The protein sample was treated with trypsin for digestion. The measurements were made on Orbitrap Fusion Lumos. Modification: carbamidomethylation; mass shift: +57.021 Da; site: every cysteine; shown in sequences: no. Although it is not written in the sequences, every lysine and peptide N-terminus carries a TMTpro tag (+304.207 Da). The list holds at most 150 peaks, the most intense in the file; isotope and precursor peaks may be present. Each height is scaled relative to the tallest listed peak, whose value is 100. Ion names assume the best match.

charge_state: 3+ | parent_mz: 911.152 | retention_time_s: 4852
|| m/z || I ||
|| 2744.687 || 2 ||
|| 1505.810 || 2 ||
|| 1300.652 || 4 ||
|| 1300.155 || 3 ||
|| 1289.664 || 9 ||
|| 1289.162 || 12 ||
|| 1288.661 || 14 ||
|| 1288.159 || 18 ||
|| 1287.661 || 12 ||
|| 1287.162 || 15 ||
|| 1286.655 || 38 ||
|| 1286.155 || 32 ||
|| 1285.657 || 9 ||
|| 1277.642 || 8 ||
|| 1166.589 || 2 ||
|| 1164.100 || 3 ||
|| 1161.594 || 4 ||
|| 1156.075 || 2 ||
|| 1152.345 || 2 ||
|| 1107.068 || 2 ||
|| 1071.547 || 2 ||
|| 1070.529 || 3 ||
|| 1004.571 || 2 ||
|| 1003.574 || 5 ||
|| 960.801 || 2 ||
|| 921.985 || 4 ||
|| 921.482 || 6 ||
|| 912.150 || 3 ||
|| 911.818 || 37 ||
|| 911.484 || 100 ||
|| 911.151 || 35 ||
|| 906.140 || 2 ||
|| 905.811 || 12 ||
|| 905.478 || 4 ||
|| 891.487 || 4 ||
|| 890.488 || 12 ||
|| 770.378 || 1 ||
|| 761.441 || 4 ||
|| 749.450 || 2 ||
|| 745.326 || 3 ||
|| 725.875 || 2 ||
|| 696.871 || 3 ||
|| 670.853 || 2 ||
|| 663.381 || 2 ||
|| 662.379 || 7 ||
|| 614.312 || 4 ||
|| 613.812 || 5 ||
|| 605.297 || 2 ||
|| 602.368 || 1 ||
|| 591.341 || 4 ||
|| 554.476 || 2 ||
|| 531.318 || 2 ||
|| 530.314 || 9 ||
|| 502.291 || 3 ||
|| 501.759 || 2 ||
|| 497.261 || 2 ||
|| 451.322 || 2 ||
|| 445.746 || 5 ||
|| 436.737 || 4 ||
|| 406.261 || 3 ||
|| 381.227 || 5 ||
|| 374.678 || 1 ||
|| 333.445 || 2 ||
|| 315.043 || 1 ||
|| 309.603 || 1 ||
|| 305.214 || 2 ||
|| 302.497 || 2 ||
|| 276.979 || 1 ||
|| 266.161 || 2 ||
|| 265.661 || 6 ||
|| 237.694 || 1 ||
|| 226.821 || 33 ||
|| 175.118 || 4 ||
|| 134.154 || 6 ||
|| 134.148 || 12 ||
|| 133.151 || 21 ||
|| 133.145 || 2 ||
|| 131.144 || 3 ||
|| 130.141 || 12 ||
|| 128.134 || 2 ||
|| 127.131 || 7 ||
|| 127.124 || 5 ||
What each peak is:
reporter 127.124
reporter 127.131
reporter 128.134
reporter 130.141
reporter 131.144
reporter 133.145
reporter 133.151
reporter 134.148
reporter 134.154
y1 175.118
y4(2+) 265.661
y4(2+) 13C 266.161
whole tag 305.214
b1 406.261
y7(2+) 436.737
y4 530.314
y4 13C 531.318
b3 591.341
y10-NH3(2+) 605.297
y10(2+) 613.812
y10(2+) 13C 614.312
b4 662.379
b4 13C 663.381
y12-NH3(2+) 725.875
b5 761.441
b6 890.488
b6 13C 891.487
prec-NH3(3+) 905.478
prec(3+) 911.151
prec(3+) 13C 911.484
prec(3+) 13C2 911.818
prec(3+) 13C3 912.150
y15(2+) 921.482
y15(2+) 13C 921.985
b7 1003.574
b7 13C 1004.571
b11 1505.810
Best match: TGQAVELFNQLPQELNDAQRR
How sure: confident, 99%
Modified residues: only the fixed ones | Elemental formula: C111[13C]7H192N34[15N]2O38 | Matched intensity: 54% | Observed mass: 2730.434 Da